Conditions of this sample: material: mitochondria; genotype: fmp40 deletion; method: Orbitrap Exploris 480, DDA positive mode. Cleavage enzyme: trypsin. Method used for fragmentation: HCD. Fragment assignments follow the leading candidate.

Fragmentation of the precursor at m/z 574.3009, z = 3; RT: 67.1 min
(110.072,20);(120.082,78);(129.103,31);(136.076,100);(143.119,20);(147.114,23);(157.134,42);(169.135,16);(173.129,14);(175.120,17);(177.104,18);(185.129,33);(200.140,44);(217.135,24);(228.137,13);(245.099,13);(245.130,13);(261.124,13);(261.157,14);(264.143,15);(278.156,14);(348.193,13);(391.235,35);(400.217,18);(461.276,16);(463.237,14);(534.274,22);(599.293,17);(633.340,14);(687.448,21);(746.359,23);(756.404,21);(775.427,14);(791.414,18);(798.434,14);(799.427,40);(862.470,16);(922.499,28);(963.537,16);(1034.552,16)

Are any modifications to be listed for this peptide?
Yes. What should be reported: oxidation on M2.

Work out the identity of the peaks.
120.082 is F immonium, 129.103 is y1-H2O, 147.114 is y1, 228.137 is internal VAG, 245.099 is b2, 278.156 is y2, 348.193 is internal SFI, 463.237 is y4, 534.274 is y5, 599.293 is b6, 633.340 is y6, 746.359 is b7, 791.414 is y8

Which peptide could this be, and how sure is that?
{"PM[Oxidation]PVASFIAGTVAGQMK": "99%"}

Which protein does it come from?
Succinate--CoA ligase [ADP-forming] subunit alpha, mitochondrial (LSC1, P53598), residues 262 to 278.

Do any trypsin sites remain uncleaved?
None present.

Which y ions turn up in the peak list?
y1, y2, y4, y5, y6 and y8.

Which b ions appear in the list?
b2, b6 and b7.